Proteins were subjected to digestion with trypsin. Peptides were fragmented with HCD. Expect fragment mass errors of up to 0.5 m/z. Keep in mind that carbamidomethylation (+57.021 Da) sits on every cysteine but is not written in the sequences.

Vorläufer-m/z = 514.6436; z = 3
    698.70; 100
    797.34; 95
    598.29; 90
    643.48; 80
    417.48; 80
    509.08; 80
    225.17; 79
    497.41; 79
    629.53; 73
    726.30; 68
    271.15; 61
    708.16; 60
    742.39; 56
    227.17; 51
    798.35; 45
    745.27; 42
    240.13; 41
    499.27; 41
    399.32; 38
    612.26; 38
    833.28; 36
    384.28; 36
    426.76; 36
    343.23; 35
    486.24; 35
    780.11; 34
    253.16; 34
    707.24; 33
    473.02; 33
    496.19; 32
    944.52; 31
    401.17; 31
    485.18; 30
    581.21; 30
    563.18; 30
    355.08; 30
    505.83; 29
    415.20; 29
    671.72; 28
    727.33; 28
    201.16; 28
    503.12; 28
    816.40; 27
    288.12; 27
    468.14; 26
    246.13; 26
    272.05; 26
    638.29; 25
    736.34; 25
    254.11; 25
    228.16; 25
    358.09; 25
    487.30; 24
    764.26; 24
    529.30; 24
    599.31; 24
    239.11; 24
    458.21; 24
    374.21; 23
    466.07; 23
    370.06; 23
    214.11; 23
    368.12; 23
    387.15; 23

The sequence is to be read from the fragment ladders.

Charge 3+ and m/z 514.6436 put the neutral mass of the precursor at 1540.909 Da.

y ions: C-terminus first, starting mass water plus a proton (19.018):
y2 246.13: +227.11 = possibly A + R, or K/Q + V, or L/I + N
y3 343.23: +97.10 = P
y4 499.27: +156.04 = R
y5 612.26: +112.99 = L/I
y6 726.30: +114.04 = N
y7 797.34: +71.04 = A
y8 944.52: +147.18 = F
Whole peptide (MH+) minus the last y ion: 597.40 = a gap, left open

b series, read from the N-terminus, starting from a proton (1.007):
b(n) 370.06: +369.05 = a gap, left open
b(n) 485.18: +115.12 = D
b(n) 598.29: +113.11 = L/I
b(n) 745.27: +146.98 = F
b(n) 816.40: +71.13 = A

Partial sequence: {369.05}DLFANLRP{227.11}. Any L could be I.

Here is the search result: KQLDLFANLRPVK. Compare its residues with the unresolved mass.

- KQL: calculated 369.238, observed 369.05
- VK: calculated 227.163, observed 227.11
Calculated mass 1540.909 Da; observed 1540.909 Da.

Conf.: confident, 99%
Fragment matches: 239.11 b2-H2O; 246.13 y2; 343.23 y3; 370.06 b3; 399.32 y7++; 468.14 b4-NH3; 473.02 y8++; 485.18 b4; 499.27 y4; 529.30 y9++; 598.29 b5; 599.31 b5 M+1; 612.26 y5; 643.48 y11++; 707.24 y12++; 726.30 y6; 727.33 y6 M+1; 745.27 b6; 797.34 y7; 798.35 y7 M+1; 816.40 b7; 944.52 y8